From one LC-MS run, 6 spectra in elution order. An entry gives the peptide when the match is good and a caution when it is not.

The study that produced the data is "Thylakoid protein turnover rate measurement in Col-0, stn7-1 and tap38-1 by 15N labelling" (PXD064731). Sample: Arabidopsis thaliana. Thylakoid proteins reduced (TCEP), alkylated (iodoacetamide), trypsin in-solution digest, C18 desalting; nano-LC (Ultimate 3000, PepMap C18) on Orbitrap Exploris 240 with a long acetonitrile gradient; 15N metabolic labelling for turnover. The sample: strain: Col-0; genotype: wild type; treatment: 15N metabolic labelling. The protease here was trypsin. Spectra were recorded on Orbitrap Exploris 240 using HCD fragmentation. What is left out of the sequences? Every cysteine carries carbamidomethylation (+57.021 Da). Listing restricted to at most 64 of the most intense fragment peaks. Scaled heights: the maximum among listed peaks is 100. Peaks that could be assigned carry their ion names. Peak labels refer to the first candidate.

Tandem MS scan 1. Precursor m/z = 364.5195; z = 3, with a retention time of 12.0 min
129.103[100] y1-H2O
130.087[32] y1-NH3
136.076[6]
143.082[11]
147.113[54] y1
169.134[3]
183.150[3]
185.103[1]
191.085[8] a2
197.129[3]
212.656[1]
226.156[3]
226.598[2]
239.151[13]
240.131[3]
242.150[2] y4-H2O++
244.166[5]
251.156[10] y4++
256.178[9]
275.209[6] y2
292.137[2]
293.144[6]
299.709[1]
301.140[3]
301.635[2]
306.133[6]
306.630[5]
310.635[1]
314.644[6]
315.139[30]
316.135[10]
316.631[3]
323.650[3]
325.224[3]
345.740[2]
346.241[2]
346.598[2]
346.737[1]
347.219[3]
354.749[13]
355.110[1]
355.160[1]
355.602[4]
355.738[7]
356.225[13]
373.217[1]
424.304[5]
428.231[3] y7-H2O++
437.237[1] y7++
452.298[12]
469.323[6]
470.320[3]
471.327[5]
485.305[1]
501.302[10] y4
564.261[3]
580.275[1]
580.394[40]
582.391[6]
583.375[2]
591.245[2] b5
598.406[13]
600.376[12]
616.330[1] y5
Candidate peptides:
- SMEKDPEKK: almost certain

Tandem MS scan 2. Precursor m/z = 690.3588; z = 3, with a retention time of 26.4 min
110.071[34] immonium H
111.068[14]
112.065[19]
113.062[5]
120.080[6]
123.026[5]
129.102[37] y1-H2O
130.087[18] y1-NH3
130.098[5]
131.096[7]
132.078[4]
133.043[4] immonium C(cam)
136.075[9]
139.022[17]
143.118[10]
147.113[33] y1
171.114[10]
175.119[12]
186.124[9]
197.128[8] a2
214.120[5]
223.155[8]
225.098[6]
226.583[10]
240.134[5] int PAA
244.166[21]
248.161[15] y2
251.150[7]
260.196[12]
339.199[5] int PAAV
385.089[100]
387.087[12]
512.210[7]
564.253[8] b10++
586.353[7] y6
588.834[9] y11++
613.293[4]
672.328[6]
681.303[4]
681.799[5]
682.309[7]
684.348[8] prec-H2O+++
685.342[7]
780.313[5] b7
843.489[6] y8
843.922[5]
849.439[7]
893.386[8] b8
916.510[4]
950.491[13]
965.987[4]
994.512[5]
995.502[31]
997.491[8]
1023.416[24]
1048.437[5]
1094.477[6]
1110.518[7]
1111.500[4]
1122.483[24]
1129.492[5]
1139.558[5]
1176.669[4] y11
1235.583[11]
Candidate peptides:
- [Gln->pyro-Glu]-QISNCGHLPHVEKPAAVTK: highly likely

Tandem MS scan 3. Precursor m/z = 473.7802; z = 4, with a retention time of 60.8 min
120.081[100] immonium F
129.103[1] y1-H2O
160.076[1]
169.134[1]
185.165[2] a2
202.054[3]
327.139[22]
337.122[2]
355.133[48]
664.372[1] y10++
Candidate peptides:
- LVGVPVINVHIWFDRK: about even

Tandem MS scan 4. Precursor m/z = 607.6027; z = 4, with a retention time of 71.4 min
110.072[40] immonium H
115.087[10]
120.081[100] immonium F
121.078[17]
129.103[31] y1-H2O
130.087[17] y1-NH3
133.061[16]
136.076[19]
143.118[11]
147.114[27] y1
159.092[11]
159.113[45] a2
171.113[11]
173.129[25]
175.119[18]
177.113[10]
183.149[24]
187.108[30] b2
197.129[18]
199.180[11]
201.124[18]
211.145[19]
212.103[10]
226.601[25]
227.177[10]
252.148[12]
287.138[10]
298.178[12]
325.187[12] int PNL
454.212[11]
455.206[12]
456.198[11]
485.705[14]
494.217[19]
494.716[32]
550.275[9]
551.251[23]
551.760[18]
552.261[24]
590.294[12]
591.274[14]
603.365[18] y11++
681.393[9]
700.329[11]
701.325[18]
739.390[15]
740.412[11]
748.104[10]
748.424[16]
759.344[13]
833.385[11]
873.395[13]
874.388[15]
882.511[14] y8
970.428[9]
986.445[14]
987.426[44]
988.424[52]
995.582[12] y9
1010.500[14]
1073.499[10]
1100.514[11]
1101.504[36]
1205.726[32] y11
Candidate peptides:
- VSSLFNHPNLLPLLDHAIISVK: about even

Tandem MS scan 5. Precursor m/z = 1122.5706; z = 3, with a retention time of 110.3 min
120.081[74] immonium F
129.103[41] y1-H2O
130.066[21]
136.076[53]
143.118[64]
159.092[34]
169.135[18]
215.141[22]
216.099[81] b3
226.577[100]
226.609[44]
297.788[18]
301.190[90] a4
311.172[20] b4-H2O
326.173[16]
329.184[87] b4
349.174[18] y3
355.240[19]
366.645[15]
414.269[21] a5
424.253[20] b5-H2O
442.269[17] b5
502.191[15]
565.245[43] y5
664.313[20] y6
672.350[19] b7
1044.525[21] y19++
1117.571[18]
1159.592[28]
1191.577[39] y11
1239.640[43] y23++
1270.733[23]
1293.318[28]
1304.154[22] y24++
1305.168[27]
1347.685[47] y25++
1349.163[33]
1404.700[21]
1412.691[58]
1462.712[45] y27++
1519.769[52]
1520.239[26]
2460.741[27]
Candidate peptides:
- SAGILTESEGSFVNEAVELLKDGIELVTDSDK: highly likely

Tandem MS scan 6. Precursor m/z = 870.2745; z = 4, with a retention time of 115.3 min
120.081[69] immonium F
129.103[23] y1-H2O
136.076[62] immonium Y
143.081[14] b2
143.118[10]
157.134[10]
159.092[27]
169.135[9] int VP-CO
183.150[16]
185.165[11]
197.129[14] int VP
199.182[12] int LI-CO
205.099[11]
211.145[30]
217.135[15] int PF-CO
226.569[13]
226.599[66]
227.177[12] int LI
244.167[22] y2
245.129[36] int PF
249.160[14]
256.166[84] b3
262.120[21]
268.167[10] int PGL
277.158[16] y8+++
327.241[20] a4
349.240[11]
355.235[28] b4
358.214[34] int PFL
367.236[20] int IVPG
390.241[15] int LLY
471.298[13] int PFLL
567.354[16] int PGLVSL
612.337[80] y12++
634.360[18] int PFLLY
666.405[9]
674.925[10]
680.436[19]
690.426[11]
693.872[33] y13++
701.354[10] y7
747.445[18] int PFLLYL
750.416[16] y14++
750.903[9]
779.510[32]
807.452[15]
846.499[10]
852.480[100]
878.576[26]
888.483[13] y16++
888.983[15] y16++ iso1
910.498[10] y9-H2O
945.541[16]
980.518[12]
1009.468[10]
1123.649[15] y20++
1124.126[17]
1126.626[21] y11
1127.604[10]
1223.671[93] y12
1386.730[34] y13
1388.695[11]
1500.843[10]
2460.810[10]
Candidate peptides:
- AAIVPGLVSLIVVPFLLYLIYPPTVKSSPDAPK: highly likely